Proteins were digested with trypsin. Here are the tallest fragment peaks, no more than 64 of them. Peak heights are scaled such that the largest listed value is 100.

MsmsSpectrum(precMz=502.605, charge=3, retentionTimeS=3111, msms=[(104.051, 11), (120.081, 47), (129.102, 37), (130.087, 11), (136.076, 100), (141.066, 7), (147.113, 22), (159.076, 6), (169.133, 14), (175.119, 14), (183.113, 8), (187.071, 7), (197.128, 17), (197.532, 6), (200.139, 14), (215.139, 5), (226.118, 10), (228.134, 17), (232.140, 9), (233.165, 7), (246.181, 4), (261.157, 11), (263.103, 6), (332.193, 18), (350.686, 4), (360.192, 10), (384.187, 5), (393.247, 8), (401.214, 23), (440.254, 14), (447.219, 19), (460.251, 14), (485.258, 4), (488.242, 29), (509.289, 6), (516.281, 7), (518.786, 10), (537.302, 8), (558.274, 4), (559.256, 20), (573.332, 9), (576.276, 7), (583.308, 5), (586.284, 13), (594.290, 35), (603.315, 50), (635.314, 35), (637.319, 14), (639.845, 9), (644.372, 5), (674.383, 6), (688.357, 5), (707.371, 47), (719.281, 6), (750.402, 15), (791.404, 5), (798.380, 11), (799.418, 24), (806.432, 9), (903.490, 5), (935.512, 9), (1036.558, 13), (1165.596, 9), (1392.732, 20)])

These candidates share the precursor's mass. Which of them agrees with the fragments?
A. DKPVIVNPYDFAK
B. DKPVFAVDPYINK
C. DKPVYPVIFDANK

Selected: C, DKPVYPVIFDANK. The b and y ions that match come to 4 for A, 7 for B and 12 for C.

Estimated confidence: confident, 99%
Fragment ions: 120.08: imm. F; 129.10: y1-H2O; 130.09: y1-NH3; 136.08: imm. Y; 147.11: y1; 159.08: int DA-CO; 169.13: int PV-CO; 187.07: int DA; 197.13: int PV; 226.12: b2-H2O; 261.16: y2; 263.10: int FD; 332.19: y3; 350.69: b6^2+; 360.19: int PVY; 440.25: b4; 447.22: y4; 576.28: y5-H2O; 583.31: y10^2+; 586.28: b5-NH3; 594.29: y5; 603.32: b5; 707.37: y6; 806.43: y7; 903.49: y8
Further peaks fit a co-eluting peptide: INLETGKIEDFVK/3 at m/z 502.61, with 228.13: b2; 246.18: y2; 393.25: y3; 637.32: y5; 750.40: y6; 1392.73: y12